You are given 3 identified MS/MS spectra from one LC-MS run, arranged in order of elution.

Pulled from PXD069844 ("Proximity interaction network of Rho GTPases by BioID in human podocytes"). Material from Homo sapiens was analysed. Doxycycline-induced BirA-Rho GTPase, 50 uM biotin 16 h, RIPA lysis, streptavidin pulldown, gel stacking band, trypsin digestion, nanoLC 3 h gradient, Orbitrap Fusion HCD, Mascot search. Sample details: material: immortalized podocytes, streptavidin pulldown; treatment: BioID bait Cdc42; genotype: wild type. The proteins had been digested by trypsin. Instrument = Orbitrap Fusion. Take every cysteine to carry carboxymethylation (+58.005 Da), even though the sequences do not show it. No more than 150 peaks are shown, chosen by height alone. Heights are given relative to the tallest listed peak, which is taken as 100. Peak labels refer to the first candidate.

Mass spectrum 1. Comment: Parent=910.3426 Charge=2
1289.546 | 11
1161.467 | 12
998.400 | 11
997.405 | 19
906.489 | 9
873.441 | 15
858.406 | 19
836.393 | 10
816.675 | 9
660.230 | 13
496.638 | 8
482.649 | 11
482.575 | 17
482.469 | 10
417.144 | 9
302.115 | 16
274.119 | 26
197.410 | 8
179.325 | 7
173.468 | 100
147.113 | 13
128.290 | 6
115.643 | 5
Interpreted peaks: 147.113 -> y1 +K, 836.393 -> y7, 997.405 -> y8 +C, 302.115 -> b2 +DW, 417.144 -> b3 +D, 660.230 -> b5 +NE, 274.119 -> a2, 998.400 -> y8 iso1
Assignment: DWDNEYCSNECVVK
Confidence: 0.90
Formula: C75H106N18O31S2
Share of listed intensity explained: 32%
Taxon: Homo sapiens
Measured neutral mass: 1818.671 Da

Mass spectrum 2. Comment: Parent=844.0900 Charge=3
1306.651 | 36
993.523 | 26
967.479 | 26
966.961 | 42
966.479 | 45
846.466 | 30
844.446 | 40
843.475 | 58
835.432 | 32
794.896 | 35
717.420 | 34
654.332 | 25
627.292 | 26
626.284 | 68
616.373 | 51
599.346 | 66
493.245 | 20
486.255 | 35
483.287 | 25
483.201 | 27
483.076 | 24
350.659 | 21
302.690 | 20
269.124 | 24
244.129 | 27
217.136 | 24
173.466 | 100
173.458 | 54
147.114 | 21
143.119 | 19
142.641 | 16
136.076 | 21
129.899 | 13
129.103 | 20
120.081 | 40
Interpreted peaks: 147.114 -> y1 +K, 616.373 -> y6, 717.420 -> y7 +T, 846.466 -> y8 +E, 993.523 -> y9 +F, 1306.651 -> y12 +PSE, 966.479 -> y18²⁺, 244.129 -> b2 +DK, 486.255 -> b4 +EI, 599.346 -> b5 +I, 129.103 -> y1-H2O, 269.124 -> PGN internal, 626.284 -> PGNLED internal, 120.081 -> F immonium, 627.292 -> PGNLED internal iso1
Assignment: DKEIIPGNLEDPSEFETPALSTK
Confidence: 0.90
Formula: C111H176N26O41
Share of listed intensity explained: 46%
Taxon: Homo sapiens
Measured neutral mass: 2529.248 Da

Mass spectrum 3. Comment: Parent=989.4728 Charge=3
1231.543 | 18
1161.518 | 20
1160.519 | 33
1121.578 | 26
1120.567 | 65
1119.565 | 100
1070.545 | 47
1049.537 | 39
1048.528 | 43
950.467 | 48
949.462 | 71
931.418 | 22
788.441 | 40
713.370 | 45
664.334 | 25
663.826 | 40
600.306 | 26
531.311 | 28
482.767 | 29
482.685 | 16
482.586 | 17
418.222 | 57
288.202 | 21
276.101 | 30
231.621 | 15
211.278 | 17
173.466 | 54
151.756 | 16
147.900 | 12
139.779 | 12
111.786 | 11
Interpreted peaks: 418.222 -> y3 +GWR, 531.311 -> y4 +I, 788.441 -> y7 +GSL, 949.462 -> y8 +C, 1048.528 -> y9 +V, 1119.565 -> y10 +A, 600.306 -> b6, 276.101 -> M(+15.99)Q internal, 950.467 -> y8 iso1, 1049.537 -> y9 iso1, 1120.567 -> y10 iso1, 1121.578 -> y10 iso2
Assignment: ISGNLDSPEGGFDAIM(+15.99)QVAVCGSLIGWR
Confidence: 0.90
Formula: C128H200N34O43S2
Share of listed intensity explained: 55%
Taxon: Homo sapiens
Measured neutral mass: 2965.397 Da